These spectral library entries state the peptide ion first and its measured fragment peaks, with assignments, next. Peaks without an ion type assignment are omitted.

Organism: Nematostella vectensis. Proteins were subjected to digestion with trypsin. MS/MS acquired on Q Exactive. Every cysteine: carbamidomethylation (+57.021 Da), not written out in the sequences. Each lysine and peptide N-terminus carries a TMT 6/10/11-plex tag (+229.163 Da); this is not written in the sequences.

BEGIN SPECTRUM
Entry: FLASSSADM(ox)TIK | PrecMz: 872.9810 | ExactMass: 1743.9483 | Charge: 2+
m/z (Th)|RA|assignment
120.081|0.04|imm F
230.170|1.00|cleaved tag
349.243|0.22|a1
376.275|0.53|y1
377.238|0.52|b1
462.327|0.09|a2
489.359|0.20|y2
490.322|0.35|b2
533.364|0.05|a3
561.359|0.28|b3
573.378|0.05|y3-NH3
590.407|0.10|y3
648.390|0.19|b4
673.443|0.33|y4-CH4SO
707.428|0.05|a5
735.421|0.08|b5
737.440|0.06|y4
788.468|0.08|y5-CH4SO
794.462|0.04|a6
822.453|0.06|b6
859.507|0.08|y6-CH4SO
863.970|0.04|parent-H2O++
893.493|0.07|b7
946.541|0.06|y7-CH4SO
980.522|0.13|a8
1008.516|0.36|b8
1010.530|0.04|y7
1033.573|0.10|y8-CH4SO
1091.557|0.09|b9-CH4SO
1120.600|0.15|y9-CH4SO
1184.595|0.04|y9
1191.637|0.17|y10-CH4SO
1192.604|0.12|b10-CH4SO
1255.633|0.04|y10
1304.719|0.12|y11-CH4SO
1305.688|0.05|b11-CH4SO
END SPECTRUM
P(correct): 99%